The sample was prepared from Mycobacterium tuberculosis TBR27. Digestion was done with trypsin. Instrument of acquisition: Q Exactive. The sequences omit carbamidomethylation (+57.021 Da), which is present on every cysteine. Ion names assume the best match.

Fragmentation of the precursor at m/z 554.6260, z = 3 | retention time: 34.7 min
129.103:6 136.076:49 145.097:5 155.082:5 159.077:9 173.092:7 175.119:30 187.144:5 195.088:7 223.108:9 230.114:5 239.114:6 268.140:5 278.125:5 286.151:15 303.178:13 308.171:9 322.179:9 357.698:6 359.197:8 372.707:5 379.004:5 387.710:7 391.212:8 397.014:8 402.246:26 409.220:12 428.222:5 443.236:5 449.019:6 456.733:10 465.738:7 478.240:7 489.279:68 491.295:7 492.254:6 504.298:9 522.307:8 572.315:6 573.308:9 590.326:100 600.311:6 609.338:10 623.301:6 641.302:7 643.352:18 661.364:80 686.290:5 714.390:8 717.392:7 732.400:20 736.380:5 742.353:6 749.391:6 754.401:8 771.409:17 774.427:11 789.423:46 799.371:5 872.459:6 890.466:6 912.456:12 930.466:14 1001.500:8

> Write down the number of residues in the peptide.
It contains 16 residues.

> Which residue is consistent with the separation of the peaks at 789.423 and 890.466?
A difference of 101.043 is observed; it matches threonine (T), residue mass 101.048.

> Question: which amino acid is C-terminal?
Arginine, symbol R.

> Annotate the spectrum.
[(175.119, "y1 +R"), (303.178, "y2 +Q"), (402.246, "y3 +V"), (489.279, "y4 +S"), (590.326, "y5 +T"), (661.364, "y6 +A"), (732.400, "y7 +A"), (789.423, "y8 +G"), (890.466, "y9 +T"), (308.171, "b3 +IGH"), (409.220, "b4 +T"), (522.307, "b5 +I"), (609.338, "b6 +S"), (930.466, "b9 +YTG"), (465.738, "b9^2+"), (1001.500, "b10 +A"), (286.151, "y2-NH3"), (572.315, "y5-H2O"), (643.352, "y6-H2O"), (322.179, "y6-H2O^2+"), (714.390, "y7-H2O"), (357.698, "y7-H2O^2+"), (771.409, "y8-H2O"), (872.459, "y9-H2O"), (391.212, "b4-H2O"), (504.298, "b5-H2O"), (428.222, "b8-H2O^2+"), (912.456, "b9-H2O"), (456.733, "b9-H2O^2+"), (492.254, "b10-H2O^2+"), (145.097, "internal AT-CO"), (155.082, "internal AT-H2O"), (159.077, "internal TG"), (173.092, "internal AT"), (195.088, "internal GH"), (230.114, "internal TGA"), (239.114, "internal HT"), (359.197, "internal ATSV"), (136.076, "immonium Y")]

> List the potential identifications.
* IGHTISYTGAATSVQR, near certain, 99%